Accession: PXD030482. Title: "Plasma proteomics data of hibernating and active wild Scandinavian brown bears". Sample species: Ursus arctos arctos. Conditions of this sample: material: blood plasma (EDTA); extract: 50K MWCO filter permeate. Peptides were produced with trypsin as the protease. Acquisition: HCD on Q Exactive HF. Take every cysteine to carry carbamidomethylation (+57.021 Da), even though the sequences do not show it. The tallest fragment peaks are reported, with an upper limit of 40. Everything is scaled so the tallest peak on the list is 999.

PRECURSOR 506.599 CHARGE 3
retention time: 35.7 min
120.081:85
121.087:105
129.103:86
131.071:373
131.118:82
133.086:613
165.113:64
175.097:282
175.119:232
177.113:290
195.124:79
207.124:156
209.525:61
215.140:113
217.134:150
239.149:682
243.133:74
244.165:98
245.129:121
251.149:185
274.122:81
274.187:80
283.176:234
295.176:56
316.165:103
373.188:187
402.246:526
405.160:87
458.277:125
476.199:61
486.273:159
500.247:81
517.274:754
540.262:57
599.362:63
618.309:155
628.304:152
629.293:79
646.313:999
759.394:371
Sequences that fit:
#1 ICPFAGILEN(deam)GAVR | confident, 99%
Modified residues: deamidation on N10; Calculated mass: 1516.7708 Da; Intensity explained: 42%; Backbone bonds with an ion: 6 of 13; Measured neutral mass: 1516.775 Da
Peak assignments: 120.081 imm F, 175.119 y1+, 215.140 int(LE-CO), 217.134 int(PF-CO), 243.133 int(LE), 245.129 int(PF), 274.122 b2+, 274.187 y2+, 316.165 int(PFA), 373.188 int(PFAG), 402.246 y4+, 405.160 int(CPF), 476.199 int(CPFA), 486.273 int(PFAGI), 500.247 y5-NH3+, 517.274 y5+, 628.304 y6-H2O+, 629.293 y6-NH3+, 759.394 b7+